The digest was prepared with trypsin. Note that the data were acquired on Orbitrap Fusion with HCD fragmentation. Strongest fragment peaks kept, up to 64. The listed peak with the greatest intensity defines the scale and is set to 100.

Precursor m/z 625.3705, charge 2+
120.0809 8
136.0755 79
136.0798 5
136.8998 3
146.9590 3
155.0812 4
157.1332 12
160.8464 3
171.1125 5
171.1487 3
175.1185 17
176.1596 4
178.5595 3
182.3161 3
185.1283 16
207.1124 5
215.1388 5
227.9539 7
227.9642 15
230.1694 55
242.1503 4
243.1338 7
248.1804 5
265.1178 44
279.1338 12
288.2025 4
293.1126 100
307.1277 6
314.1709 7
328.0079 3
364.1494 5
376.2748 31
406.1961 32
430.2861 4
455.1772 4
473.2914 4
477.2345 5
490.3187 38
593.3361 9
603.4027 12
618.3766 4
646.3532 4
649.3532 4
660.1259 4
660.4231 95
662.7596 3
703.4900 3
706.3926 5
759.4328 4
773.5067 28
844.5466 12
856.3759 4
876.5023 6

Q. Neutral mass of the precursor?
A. Applying (m/z − 1.00728) × 2 yields 1248.726 Da.

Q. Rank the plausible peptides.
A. YELAIGLNK(tmt)
Conf.: secure, 99%
Close rivals: none found

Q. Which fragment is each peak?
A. 136.0755 = imm Y | 157.1332 = LA-28 internal | 171.1125 = IG internal | 185.1283 = LA internal | 215.1388 = EL-28 internal | 230.1694 = intact tag | 242.1503 = AIG internal | 243.1338 = EL internal | 265.1178 = a2 | 293.1126 = b2 | 314.1709 = ELA internal | 376.2748 = y1 | 406.1961 = b3 | 473.2914 = y2-17 | 477.2345 = b4 | 490.3187 = y2 | 603.4027 = y3 | 660.4231 = y4 | 773.5067 = y5 | 844.5466 = y6

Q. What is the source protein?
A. Large ribosomal subunit protein eL36 (RpL36, P49630), residues 5 to 13.

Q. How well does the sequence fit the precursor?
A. That is an error of -1.3 ppm, since the calculated m/z is 625.3713.

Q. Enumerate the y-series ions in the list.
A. y1, y2, y3, y4, y5 and y6.

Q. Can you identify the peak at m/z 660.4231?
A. Peak m/z 660.4231 -> y4: the last 4 residues (GLNK), charge 1+.